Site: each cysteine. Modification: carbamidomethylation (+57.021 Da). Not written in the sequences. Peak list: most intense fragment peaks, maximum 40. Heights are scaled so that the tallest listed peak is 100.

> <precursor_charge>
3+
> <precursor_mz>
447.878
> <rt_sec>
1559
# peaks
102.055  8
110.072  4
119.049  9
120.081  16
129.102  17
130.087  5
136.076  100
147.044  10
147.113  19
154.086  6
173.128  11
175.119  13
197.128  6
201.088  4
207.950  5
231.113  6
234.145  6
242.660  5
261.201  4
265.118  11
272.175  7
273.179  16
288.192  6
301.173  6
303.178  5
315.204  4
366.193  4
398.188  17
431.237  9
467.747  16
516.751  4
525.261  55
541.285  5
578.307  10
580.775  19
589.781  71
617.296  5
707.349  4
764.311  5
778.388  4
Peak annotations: 136.08 Y immonium; 589.78 y9²⁺; 525.26 y8²⁺; 580.78 y9-H2O²⁺; 120.08 F immonium; 467.75 y7²⁺; 175.12 y1; 265.12 a2; 578.31 y4; 431.24 y3; 102.06 E immonium; 303.18 y2; 707.35 y5; 778.39 y6; 516.75 y8-NH3²⁺; 201.09 int AE
Leading candidate: YEDRAEFQQR
Reliability: confident
Calculated monoisotopic mass: 1340.6109 Da | Share of listed intensity explained: 65% | Source protein: Cytochrome P450 (RAM_03335, A0A9R0U625)

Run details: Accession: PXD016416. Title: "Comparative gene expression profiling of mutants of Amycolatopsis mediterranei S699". The sample was sourced from Amycolatopsis mediterranei S699. Sample conditions: material: cells. Proteins were proteolysed with trypsin. Tandem mass spectra were obtained on Q Exactive.